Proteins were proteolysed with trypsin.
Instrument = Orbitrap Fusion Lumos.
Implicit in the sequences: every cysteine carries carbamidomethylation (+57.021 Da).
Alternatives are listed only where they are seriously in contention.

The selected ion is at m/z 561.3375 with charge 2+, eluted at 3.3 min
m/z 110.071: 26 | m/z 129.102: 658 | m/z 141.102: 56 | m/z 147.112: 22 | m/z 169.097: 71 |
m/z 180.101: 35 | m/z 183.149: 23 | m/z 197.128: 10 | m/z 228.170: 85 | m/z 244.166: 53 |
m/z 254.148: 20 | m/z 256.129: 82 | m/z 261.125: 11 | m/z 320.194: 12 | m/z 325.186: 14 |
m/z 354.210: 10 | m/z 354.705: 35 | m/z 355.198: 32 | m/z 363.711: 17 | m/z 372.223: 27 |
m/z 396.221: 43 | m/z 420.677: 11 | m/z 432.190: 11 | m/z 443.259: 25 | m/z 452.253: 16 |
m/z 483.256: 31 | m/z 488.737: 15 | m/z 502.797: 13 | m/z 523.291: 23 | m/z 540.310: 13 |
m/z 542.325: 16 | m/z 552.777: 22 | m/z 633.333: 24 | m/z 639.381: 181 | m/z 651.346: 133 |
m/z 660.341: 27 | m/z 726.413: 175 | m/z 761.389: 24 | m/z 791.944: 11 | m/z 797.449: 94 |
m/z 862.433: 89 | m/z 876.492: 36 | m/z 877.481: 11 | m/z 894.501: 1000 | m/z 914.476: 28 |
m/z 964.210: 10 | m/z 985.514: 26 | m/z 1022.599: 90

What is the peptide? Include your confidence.
VKPASPVAQPK
Assignment confidence: very high, 99%
Alternative assignments: n/a

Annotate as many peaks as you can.
129.10 = y1-H2O, 141.10 = int(PA-CO), 147.11 = y1, 169.10 = int(PA), 197.13 = int(PV), 228.17 = b2, 244.17 = y2, 256.13 = int(PAS), 320.19 = y6++, 354.21 = y3-H2O, 354.71 = y7-H2O++, 355.20 = y3-NH3, 363.71 = y7++, 372.22 = y3, 396.22 = int(PVAQ), 443.26 = y4, 502.80 = y10-H2O++, 542.33 = y5, 639.38 = y6, 726.41 = y7, 797.45 = y8, 876.49 = y9-H2O, 877.48 = y9-NH3, 894.50 = y9, 1022.60 = y10